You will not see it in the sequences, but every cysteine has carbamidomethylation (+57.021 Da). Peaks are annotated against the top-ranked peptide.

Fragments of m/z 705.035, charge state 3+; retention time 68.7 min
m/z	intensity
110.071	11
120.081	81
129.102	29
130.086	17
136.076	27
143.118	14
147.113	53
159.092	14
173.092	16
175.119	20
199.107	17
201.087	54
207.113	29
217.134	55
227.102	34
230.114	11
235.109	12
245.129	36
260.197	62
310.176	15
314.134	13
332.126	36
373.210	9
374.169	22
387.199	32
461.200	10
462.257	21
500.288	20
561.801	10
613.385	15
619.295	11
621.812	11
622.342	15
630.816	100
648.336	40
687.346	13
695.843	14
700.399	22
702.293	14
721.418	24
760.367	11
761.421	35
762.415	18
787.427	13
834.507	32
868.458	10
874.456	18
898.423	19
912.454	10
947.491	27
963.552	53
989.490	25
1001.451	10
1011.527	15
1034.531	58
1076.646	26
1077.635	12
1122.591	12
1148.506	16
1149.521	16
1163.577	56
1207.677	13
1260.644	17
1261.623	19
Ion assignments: 175.119 -> y1, 387.199 -> y3, 500.288 -> y4, 700.399 -> y6, 787.427 -> y7, 874.456 -> y8, 989.490 -> y9, 235.109 -> b2, 898.423 -> b9, 1011.527 -> b10, 762.415 -> y14-17(2+), 207.113 -> a2, 120.081 -> imm(F)
Best match: SFSGPPEPVLLDSSSILPDR
Confidence: very strong
Alternative assignments: -
Formula: C94H149N23O32
Backbone bonds with an ion: 10 of 19
Neutral mass: 2112.083 Da
Stretches of unproven order: S1-F2, S3-V9, S15-I16, P18-D19

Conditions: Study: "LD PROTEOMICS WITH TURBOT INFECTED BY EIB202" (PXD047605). The analysed material came from Scophthalmus maximus. Experimental condition: material: liver lipid droplets; time: 48 hours post-injection; treatment: PBS injection (control). The proteins had been digested by trypsin. MS/MS on Q Exactive HF, fragmentation by HCD.